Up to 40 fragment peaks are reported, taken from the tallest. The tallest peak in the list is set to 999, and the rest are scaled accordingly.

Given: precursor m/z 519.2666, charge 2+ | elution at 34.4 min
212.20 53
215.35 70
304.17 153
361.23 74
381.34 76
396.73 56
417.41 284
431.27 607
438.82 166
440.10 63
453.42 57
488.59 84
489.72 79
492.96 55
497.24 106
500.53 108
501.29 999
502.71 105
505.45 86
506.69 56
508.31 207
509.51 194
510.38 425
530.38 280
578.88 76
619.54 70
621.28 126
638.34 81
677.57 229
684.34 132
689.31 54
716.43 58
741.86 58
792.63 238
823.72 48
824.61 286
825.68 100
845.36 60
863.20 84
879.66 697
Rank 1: ASSDFILER, firm, 99%
PTMs: none | Elemental formula: C45H72N12O16 | Calculated mass: 1036.5189 Da | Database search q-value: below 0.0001 | Observed mass: 1036.519 Da | Residues whose order the peaks leave open: A1-S2, E8-R9
Peak labels: y2 = 304.17; y3 = 417.41; y4 = 530.38; y5 = 677.57; y6 = 792.63; y6++ = 396.73; y7 = 879.66; b4 = 361.23; b5 = 508.31; b6 = 621.28; b7-H2O = 716.43; b8-H2O = 845.36; precursor-H2O++ = 510.38

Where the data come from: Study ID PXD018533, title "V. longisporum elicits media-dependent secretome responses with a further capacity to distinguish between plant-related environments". In terms of species, the sample is from Verticillium longisporum. Digestion enzyme: trypsin. The measurements used LTQ Orbitrap Velos as the mass spectrometer and CID for fragmentation. Fragment m/z values are accurate only to about 0.5.